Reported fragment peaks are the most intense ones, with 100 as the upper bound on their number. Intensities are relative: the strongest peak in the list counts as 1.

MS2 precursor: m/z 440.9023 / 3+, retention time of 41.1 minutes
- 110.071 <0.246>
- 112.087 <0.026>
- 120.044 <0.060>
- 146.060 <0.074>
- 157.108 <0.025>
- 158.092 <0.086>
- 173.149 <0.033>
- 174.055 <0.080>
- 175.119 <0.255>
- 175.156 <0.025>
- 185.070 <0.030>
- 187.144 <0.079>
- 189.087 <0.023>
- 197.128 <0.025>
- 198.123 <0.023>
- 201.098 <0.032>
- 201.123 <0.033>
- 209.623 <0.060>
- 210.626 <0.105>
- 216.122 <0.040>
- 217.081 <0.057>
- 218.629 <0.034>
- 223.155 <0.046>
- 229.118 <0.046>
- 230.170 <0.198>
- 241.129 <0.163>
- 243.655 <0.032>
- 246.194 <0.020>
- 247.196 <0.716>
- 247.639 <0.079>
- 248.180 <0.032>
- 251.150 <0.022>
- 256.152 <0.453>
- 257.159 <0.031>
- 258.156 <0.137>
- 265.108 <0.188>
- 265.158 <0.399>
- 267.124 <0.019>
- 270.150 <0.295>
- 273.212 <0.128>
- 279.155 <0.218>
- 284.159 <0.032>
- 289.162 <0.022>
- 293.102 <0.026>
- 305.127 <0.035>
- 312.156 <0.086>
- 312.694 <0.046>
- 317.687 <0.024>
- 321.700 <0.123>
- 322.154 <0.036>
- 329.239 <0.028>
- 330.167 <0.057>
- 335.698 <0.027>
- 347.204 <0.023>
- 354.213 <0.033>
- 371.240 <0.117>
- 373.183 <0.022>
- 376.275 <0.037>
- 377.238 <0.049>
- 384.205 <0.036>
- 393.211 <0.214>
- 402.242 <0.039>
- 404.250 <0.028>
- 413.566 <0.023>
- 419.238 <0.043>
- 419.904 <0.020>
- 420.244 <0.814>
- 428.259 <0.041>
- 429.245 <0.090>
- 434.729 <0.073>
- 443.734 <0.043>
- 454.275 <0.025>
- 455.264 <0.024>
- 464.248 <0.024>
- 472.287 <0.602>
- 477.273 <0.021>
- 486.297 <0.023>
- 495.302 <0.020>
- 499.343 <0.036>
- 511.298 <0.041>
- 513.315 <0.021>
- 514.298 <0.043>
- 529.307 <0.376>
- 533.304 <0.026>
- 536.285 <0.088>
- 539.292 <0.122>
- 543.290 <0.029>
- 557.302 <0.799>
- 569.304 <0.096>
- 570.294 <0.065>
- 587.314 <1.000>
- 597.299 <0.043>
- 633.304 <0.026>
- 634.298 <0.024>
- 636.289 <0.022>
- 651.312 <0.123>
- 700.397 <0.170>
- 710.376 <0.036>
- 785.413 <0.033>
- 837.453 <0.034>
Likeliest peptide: [TMT6plex]-W[Trp->Kynurenin]HIDTIM[Oxidation]R
Match confidence: fairly confident, 90%
PTMs: a TMT 6/10/11-plex tag on the N-terminus, oxidation to kynurenine on W1 and oxidation on M7
Theoretical neutral mass: 1319.6859 Da
Error: -0.6 ppm
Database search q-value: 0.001
Neutral mass: 1319.685 Da
Order not shown by the fragments: none
Identified fragments: 110.071 = imm(H), 112.087 = imm(R-NH3), 157.108 = y1-H2O, 158.092 = y1-NH3, 175.119 = y1, 230.170 = intact tag, 258.156 = y2-CH4SO, 270.150 = b2-H2O^2, 279.155 = b2^2, 305.127 = y2-NH3, 312.156 = internal IDT-H2O, 322.154 = y2, 330.167 = internal IDT, 335.698 = b3^2, 371.240 = y3-CH4SO, 384.205 = b4-H2O^2, 393.211 = b4^2, 420.244 = b1, 434.729 = b5-H2O^2, 443.734 = b5^2, 472.287 = y4-CH4SO, 529.307 = a2, 536.285 = y4, 539.292 = b2-H2O, 557.302 = b2, 587.314 = y5-CH4SO, 633.304 = y5-H2O, 651.312 = y5, 700.397 = y6-CH4SO, 785.413 = b4, 837.453 = y7-CH4SO

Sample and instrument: The study covers Homo sapiens and Mus musculus. Recorded for this sample: method: TMT isobaric labelling, high pH reversed-phase fractionation, nanoLC-MS/MS DDA; fraction: fraction 3. For digestion, trypsin was used. Fragmentation used: HCD.